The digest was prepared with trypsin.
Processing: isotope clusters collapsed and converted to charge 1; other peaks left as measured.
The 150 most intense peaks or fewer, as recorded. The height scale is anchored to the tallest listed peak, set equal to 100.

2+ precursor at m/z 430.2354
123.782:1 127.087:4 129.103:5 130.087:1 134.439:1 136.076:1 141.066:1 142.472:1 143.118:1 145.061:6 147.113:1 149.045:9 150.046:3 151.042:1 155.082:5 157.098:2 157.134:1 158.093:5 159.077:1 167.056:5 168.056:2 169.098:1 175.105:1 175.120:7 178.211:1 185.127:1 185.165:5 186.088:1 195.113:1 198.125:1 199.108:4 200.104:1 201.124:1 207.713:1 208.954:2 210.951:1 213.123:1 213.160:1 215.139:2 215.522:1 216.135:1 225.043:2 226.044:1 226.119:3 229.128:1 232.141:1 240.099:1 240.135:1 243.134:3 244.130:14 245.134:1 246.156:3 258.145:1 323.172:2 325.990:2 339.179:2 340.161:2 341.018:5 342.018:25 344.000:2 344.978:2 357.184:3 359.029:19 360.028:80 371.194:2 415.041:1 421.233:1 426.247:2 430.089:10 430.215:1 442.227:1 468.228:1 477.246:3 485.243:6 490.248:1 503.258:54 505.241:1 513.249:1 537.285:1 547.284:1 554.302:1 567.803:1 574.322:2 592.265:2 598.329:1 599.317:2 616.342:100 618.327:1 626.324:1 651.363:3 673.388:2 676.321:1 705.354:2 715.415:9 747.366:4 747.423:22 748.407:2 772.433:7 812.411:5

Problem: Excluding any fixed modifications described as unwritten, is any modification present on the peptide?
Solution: Negative.

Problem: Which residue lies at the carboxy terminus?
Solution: Arginine, written R.

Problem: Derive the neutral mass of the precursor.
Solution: Result 858.456 Da; calc: (m/z − 1.00728) × 2.

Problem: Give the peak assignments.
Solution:
616.342 → y5
503.258 → y4
244.130 → b3
715.415 → y6
175.120 → y1
772.433 → y7
485.243 → y4-H2O
145.061 → b2
158.093 → y1-NH3
185.165 → VL-CO internal
129.103 → GV-CO internal
246.156 → y2
226.119 → b3-H2O
243.134 → LE internal
157.098 → GV internal
599.317 → y5-NH3
215.139 → LE-CO internal
371.194 → LEQ internal
213.160 → VL internal
216.135 → a3
229.128 → y2-NH3
245.134 → b3 isotope
598.329 → y5-H2O
421.233 → parent-H2O++
200.104 → QA internal

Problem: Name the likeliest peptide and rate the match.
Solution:
1) SGVLEQAR, 99%

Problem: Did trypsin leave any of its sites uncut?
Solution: No missed cleavages.

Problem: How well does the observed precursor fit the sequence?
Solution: The m/z should be 430.2352 in theory, so the error is +0.4 ppm.

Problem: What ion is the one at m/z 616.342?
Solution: m/z 616.342 represents y5, namely the last 5 residues (LEQAR), charge 1+.

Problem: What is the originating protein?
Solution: SFRICE_002514 (SFRICE_002514, A0A2H1VZX9, Spodoptera frugiperda), residues 335 to 342 (not unique: other genes encoding it, 2).